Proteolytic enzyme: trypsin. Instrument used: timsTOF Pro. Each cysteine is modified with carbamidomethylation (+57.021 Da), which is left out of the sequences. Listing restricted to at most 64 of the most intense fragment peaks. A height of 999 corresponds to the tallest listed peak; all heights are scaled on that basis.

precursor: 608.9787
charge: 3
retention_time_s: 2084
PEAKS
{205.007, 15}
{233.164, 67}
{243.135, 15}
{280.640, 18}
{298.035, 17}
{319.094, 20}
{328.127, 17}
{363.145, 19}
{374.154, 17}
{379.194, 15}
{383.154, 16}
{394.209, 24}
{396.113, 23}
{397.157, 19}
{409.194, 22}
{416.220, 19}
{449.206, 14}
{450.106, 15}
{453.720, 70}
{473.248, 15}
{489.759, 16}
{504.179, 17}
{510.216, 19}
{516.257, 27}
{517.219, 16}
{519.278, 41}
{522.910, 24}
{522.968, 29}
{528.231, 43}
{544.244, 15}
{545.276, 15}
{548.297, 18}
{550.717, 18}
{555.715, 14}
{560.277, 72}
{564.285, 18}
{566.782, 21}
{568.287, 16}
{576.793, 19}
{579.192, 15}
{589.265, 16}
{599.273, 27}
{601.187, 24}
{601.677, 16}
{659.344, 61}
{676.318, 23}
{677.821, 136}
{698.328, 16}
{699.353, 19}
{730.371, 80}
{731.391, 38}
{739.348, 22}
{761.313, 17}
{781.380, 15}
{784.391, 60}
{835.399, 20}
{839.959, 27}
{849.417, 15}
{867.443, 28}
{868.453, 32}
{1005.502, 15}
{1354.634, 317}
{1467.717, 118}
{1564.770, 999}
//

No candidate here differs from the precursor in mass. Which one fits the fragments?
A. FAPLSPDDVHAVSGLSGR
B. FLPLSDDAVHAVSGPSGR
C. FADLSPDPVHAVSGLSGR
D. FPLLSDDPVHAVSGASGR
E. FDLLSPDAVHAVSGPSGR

Option B, FLPLSDDAVHAVSGPSGR. Looking at matched b and y ions, we get 0 for A, 12 for B, 0 for C, 5 for D and 9 for E.

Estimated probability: 0.99
What each peak is:
* 233.164 = a2
* 280.640 = y6++
* 416.220 = y4
* 473.248 = y5
* 519.278 = y11++
* 528.231 = internal-PLSDD
* 560.277 = y6
* 576.793 = y12++
* 659.344 = y7
* 677.821 = y14++
* 867.443 = y9
* 1354.634 = y14
* 1467.717 = y15
* 1564.770 = y16